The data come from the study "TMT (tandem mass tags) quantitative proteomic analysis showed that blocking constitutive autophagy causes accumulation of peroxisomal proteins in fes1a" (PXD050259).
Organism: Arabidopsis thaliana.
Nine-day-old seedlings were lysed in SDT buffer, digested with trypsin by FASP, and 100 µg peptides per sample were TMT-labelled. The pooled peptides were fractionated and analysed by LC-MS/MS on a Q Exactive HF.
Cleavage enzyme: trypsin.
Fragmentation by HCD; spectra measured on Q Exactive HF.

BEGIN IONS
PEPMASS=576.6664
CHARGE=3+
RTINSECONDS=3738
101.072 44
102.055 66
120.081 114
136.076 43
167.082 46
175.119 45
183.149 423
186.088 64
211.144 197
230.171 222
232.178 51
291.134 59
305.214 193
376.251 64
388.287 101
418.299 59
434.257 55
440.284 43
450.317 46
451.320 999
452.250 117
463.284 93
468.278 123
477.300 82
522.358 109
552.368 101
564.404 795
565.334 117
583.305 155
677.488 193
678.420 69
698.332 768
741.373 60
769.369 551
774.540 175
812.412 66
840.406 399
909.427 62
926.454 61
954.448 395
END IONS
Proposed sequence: [TMTpro]-YDDAANPLLK[TMTpro]
P(correct): 99%
Modifications: a TMTpro tag on the N-terminus and a TMTpro tag on K10 | Elemental formula: C66[13C]14H128N14[15N]4O23 | Theoretical neutral mass: 1726.9751 Da | Precursor error: +1.3 ppm | Explained intensity: 77% | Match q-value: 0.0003 | Precursor neutral mass: 1726.977 Da | Residues whose order the peaks leave open: none
Peak assignments: 451.320: y1, 564.404: y2, 698.332: b3, 769.369: b4, 183.149: internal PL-CO, 840.406: b5, 954.448: b6, 211.144: internal PL, 305.214: tag ion, 677.488: y3, 774.540: y4, 583.305: b2, 468.278: b1, 812.412: a5, 186.088: internal AN, 926.454: a6, 741.373: a4, 136.076: imm Y, 440.284: a1